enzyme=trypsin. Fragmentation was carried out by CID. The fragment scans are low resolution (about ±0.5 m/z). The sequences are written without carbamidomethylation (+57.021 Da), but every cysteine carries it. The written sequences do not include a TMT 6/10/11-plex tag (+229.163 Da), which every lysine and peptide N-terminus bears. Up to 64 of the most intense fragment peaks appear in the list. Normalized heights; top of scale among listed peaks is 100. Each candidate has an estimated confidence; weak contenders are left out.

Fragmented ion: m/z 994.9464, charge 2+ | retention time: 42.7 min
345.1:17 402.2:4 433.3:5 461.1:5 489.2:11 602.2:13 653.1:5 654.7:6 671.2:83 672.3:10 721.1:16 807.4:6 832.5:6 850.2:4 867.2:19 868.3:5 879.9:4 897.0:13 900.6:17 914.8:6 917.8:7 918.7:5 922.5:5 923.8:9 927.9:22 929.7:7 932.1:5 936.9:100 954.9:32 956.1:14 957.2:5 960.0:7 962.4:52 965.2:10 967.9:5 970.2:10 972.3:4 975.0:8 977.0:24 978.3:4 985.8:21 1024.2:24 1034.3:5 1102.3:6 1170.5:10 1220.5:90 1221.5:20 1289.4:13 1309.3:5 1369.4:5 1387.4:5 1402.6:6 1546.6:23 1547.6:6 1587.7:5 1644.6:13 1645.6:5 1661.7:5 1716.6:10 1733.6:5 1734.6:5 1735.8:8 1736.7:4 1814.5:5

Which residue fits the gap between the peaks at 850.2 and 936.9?
The difference is 86.7, which corresponds to serine (S), residue mass 87.0.

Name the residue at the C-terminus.
R, that is, arginine.

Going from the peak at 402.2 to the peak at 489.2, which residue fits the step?
The gap amounts to 87.0; the matching residue is serine (S) at residue mass 87.0.

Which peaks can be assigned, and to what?
721.1 is y(6), 850.2 is y(7), 936.9 is y(8), 1024.2 is y(9), 1220.5 is y(11), 1387.4 is y(12), 1644.6 is y(15), 345.1 is b(1), 402.2 is b(2), 489.2 is b(3), 602.2 is b(4), 965.2 is b(7), 1814.5 is b(15), 1289.4 is y(12)-H3PO4, 1369.4 is y(12)-H2O, 1402.6 is y(13)-H3PO4, 1546.6 is y(15)-H3PO4, 671.2 is b(5)-H3PO4, 867.2 is b(7)-H3PO4, 1034.3 is b(8)-H2O, 1170.5 is b(10)-H3PO4, 1716.6 is b(15)-H3PO4, 461.1 is a(3), 985.8 is parent-H2O^2, 672.3 is b(5)-H3PO4+i, 868.3 is b(7)-H3PO4+i, 1221.5 is y(11)+i, 1547.6 is y(15)-H3PO4+i, 1645.6 is y(15)+i

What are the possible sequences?
DGSIS[Phospho]PVSSECSAVER
Estimated probability: 98%

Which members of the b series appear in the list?
b1, b2, b3, b4, b7 and b15.

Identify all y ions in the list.
y6, y7, y8, y9, y11, y12 and y15.

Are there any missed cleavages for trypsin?
Count: 0.

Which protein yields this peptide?
Zinc finger and BTB domain-containing protein 44 (Zbtb44, Q8R0A2), residues 157 to 172.